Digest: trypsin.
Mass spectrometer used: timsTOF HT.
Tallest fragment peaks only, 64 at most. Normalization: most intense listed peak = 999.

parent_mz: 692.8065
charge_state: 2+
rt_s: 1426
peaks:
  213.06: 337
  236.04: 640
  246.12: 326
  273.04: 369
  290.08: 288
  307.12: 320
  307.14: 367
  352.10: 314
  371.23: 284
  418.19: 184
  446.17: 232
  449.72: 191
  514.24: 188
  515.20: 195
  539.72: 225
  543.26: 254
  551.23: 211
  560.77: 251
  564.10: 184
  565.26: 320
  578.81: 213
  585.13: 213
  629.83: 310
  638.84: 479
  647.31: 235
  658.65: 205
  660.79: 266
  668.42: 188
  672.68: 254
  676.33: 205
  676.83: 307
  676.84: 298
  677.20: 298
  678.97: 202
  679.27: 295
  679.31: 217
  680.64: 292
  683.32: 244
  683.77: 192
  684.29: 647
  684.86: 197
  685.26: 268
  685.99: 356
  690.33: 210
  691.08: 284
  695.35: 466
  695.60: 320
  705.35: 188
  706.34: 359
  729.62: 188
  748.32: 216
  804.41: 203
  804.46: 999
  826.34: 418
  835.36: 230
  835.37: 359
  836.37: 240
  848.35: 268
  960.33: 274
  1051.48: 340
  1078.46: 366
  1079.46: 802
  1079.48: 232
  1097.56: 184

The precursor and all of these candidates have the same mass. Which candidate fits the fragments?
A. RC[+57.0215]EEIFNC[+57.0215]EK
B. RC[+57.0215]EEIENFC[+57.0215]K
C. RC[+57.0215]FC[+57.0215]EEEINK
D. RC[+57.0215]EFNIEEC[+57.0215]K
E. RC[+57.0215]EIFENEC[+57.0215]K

(E)

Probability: 0.95
Explained peaks: {"y2": 307.14, "b6 2+": 418.19, "b3": 446.17, "b8 2+": 539.72, "y5": 679.27, "p-NH3 2+": 684.29, "b5": 706.34, "y6": 826.34, "b6": 835.37, "b8": 1078.46}